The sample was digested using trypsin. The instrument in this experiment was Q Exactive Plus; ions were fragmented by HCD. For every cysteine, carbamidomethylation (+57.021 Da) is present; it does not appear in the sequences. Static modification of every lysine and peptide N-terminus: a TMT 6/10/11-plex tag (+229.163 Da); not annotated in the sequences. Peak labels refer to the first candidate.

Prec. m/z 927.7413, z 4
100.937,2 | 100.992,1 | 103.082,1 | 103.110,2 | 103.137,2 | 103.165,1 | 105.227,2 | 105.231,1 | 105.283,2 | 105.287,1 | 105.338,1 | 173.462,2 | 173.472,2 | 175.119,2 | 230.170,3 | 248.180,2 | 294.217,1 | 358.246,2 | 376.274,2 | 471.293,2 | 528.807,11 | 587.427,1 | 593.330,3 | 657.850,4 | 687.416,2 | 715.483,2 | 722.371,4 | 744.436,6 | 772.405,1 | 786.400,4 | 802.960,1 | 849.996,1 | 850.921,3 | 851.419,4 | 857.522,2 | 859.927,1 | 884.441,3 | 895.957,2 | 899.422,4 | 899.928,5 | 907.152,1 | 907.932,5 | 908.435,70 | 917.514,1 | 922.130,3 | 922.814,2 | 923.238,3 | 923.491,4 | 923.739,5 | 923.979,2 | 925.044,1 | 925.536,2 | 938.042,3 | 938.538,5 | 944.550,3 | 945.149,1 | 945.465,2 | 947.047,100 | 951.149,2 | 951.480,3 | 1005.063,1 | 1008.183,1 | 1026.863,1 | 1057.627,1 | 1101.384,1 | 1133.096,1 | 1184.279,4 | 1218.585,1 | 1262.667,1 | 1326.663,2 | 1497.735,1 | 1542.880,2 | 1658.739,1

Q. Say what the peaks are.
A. 175.119 (y1 +R); 687.416 (y7); 744.436 (y8 +G); 857.522 (y9 +L); 944.550 (y10 +S); 1057.627 (y11 +L); 1542.880 (y16); 849.996 (y17++ +R); 947.047 (y19++ +PP); 1326.663 (y25++); 587.427 (b1 +K); 294.217 (b1++); 715.483 (b2 +Q); 358.246 (b2++); 471.293 (b4++ +PE); 528.807 (b5++ +D); 593.330 (b6++ +E); 657.850 (b7++ +E); 722.371 (b8++ +E); 786.400 (b9++ +Q); 850.921 (b10++ +E); 908.435 (b11++ +D); 884.441 (b19+++); 922.130 (b20+++ +L); 951.149 (b21+++ +S); 1026.863 (b24+++ +LGG); 938.042 (y19-H2O++); 938.538 (y19-NH3++); 899.422 (b11-H2O++); 899.928 (b11-NH3++); 923.238 (precursor-H2O++++); 923.491 (precursor-NH3++++); 230.170 (tag ion); 851.419 (b10++ 13C); 923.739 (precursor-NH3++++ 13C); 951.480 (b21+++ 13C)

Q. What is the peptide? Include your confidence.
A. KQPEDEEEQEDPPRPTSSLLSLGGLTALGR (confidence 0.99)

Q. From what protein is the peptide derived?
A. Putative phosphoinositide binding protein (CTHT_0026270, G0S6H8, Chaetomium thermophilum), residues 96 to 125.